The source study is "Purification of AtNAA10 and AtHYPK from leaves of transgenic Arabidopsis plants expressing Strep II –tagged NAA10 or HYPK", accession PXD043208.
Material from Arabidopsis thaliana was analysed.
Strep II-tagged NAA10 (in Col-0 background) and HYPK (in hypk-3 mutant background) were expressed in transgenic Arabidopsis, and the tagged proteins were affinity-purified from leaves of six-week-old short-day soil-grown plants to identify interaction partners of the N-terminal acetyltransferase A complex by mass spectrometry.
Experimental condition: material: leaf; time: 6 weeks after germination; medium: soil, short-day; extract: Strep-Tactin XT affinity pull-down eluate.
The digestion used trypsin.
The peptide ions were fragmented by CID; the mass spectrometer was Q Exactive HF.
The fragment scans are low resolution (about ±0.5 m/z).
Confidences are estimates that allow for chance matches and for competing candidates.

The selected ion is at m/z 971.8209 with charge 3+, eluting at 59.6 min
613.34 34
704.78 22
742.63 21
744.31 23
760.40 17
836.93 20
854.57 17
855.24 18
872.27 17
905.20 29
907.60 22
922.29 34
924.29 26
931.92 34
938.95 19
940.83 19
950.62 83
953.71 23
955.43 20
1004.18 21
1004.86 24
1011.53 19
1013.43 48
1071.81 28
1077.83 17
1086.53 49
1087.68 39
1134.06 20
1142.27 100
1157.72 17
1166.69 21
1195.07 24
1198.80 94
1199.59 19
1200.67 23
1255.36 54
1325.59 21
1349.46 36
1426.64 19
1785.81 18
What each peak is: 742.63 -> y7; 760.40 -> b7; 907.60 -> b8; 922.29 -> b16(2+); 1004.18 -> y18(2+); 1071.81 -> y10; 1077.83 -> y19(2+) or b19-H2O(2+); 1086.53 -> b19(2+); 1142.27 -> y20(2+); 1166.69 -> y11-H2O; 1198.80 -> y21(2+); 1255.36 -> y22(2+)
Best candidate: VTGM[Oxidation]LLEM[Oxidation]DQTEVLHLLESPEALNAK [very likely, 90%]
Modifications: oxidation on M4 and oxidation on M8 | Error: -3.5 ppm | Explained intensity: 40% | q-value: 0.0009